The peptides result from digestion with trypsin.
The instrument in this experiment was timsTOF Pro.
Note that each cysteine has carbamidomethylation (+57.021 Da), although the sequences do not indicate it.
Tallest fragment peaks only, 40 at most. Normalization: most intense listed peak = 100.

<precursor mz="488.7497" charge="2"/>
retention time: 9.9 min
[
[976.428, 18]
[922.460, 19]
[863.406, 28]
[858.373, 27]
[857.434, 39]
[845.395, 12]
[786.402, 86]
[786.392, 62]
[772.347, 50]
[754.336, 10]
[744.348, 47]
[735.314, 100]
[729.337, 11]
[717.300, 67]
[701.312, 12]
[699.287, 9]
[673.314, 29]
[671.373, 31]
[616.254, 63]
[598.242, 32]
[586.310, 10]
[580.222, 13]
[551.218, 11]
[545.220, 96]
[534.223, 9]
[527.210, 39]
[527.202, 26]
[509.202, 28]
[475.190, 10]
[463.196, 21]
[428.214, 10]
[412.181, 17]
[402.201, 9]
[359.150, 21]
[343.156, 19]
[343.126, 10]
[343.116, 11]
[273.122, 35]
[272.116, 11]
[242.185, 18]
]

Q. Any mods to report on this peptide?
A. Negative.

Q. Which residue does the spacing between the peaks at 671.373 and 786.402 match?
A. A gap of 115.029 fits aspartate (D), residue mass 115.027.

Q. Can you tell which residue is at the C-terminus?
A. Threonine (T).

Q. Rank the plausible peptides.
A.
* IKPSSASDAT (99%)

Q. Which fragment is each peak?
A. b2 242.185 | int(PSSASD) 545.220 | b7 671.373 | y8-H2O 717.300 | y8 735.314 | b8 786.402 | y9-H2O 845.395 | b9 857.434 | y9 863.406

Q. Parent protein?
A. Membrane-associated phospholipid phosphatase (CCNA_03113, A0A0H3CAS9), residues 230 to 239.

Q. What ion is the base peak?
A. m/z 735.314, ion y8, the last 8 residues (PSSASDAT), charge 1+.

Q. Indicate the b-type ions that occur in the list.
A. b2, b7, b8 and b9.